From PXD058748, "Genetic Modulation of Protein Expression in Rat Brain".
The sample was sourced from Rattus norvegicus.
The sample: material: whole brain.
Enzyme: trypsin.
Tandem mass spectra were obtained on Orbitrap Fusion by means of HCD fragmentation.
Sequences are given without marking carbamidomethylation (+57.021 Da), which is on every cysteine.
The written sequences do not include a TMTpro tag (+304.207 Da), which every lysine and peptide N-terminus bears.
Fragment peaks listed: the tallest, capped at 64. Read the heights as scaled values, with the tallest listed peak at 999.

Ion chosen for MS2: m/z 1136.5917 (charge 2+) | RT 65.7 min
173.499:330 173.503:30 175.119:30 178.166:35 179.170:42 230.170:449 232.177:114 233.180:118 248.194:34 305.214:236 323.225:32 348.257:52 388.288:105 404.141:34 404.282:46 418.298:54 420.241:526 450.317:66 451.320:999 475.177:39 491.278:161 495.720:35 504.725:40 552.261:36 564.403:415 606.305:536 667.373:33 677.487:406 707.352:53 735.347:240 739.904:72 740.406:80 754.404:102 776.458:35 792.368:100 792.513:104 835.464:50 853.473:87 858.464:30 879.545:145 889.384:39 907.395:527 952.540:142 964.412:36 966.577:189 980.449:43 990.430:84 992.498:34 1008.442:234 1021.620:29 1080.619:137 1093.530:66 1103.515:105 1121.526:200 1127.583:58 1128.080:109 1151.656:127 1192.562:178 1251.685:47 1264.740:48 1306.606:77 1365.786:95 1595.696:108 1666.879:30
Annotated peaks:
- y1, 451.320
- y2, 564.403
- y3, 677.487
- y4, 792.513
- y5, 879.545
- y6, 966.577
- y7, 1080.619
- y8, 1151.656
- y9, 1264.740
- y10, 1365.786
- y13, 1666.879
- b1, 420.241
- b2, 491.278
- b3, 606.305
- b4, 735.347
- b5, 792.368
- b6, 907.395
- b7, 1008.442
- b8, 1121.526
- b9, 1192.562
- b10, 1306.606
- b13, 1595.696
- b6-H2O, 889.384
- b7-H2O, 990.430
- b8-H2O, 1103.515
- a4, 707.352
- a7, 980.449
- a8, 1093.530
- prec-H2O^2, 1127.583
- prec-NH3^2, 1128.080
- internal NSSD, 404.141
- intact tag, 305.214
Assignment: DADEGDTLANSSDLLK
Posterior probability: 0.99
Other contenders: none close
Formula: C83[13C]14H160N20[15N]4O37; Calculated monoisotopic mass: 2271.1727 Da; Error: -1.7 ppm; Intensity explained: 72%; Bonds covered: 15 of 15; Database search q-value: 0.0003; Source protein: Proenkephalin-A (Penk, P04094); Location: 143-158; Residues the ladder does not order: none